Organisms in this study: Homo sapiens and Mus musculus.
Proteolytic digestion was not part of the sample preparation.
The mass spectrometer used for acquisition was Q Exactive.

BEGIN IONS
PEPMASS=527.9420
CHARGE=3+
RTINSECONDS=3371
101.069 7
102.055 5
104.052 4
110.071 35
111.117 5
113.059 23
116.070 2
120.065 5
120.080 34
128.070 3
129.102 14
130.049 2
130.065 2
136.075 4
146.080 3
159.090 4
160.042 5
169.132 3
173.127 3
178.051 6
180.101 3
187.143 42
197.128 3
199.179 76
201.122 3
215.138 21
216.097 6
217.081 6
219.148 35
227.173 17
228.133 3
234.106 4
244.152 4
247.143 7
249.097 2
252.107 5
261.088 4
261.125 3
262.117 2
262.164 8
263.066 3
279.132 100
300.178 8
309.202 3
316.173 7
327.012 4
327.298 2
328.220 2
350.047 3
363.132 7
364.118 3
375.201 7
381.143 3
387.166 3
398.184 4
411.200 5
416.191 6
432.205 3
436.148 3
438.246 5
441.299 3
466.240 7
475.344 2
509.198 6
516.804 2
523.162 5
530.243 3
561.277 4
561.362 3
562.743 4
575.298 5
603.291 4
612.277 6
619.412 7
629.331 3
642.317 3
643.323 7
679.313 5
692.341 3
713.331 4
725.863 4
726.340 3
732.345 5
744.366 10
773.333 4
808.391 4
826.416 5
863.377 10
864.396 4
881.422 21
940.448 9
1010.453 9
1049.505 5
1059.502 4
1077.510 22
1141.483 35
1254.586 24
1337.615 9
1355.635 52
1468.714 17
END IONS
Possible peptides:
1. LLTIMEHTLNHPY - 99%
Chemical formula: C72H112N18O20S
Calculated monoisotopic mass: 1580.8021 Da
Precursor error: +1.3 ppm
From protein: Carboxypeptidase A1 (CPA1, P15085)
Neutral mass: 1580.804 Da
Order taken from the database: P12-Y13
Fragment matches: 279.132 y2 | 416.191 y3 | 530.243 y4 | 643.323 y5 | 744.366 y6 | 881.422 y7 | 1010.453 y8 | 1141.483 y9 | 1254.586 y10 | 1355.635 y11 | 1468.714 y12 | 227.173 b2 | 328.220 b3 | 441.299 b4 | 864.396 y7-NH3 | 432.205 y7-H2O++ | 562.743 y9-NH3++ | 1337.615 y11-H2O | 725.863 y12-H2O++ | 726.340 y12-NH3++ | 575.298 b10-NH3++ | 692.341 b12-NH3++ | 199.179 a2 | 187.143 int LT-CO | 197.128 int LT-H2O | 215.138 int LT | 228.133 int LN | 252.107 int NH | 261.088 int ME | 466.240 int HTLN | 102.055 imm. E | 104.052 imm. M | 110.071 imm. H | 136.075 imm. Y